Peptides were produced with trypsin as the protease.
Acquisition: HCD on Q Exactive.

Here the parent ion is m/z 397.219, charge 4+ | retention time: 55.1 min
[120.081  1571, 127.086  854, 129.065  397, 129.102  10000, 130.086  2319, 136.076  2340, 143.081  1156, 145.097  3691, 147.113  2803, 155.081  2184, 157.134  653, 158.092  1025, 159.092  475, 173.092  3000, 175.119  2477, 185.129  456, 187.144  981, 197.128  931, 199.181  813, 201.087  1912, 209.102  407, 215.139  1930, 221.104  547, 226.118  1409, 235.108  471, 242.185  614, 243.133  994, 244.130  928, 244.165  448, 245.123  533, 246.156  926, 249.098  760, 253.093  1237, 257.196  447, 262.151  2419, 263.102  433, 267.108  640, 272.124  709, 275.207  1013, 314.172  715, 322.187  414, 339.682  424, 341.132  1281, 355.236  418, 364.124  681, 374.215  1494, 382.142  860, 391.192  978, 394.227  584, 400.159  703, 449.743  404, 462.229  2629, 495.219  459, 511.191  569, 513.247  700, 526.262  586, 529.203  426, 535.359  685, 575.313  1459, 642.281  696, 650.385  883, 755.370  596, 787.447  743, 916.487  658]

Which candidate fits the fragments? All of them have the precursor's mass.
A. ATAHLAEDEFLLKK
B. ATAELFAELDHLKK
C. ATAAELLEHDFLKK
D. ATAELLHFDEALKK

C; ATAAELLEHDFLKK. Matched b and y ions per candidate: 4 for A, 4 for B, 10 for C and 4 for D.

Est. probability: 0.99
Annotation: {"120.081": "imm(F)", "129.102": "y1-18", "130.086": "y1-17", "145.097": "a2", "147.113": "y1", "155.081": "b2-18", "173.092": "b2", "226.118": "b3-18", "244.130": "b3", "257.196": "y2-18", "272.124": "AAE internal", "275.207": "y2", "314.172": "AEL internal", "394.227": "y6^2", "400.159": "HDF internal", "449.743": "y7-18^2", "495.219": "LEHD internal", "513.247": "HDFL internal", "526.262": "b10^2", "529.203": "EHDF internal", "535.359": "y4", "650.385": "y5", "787.447": "y6", "916.487": "y7"}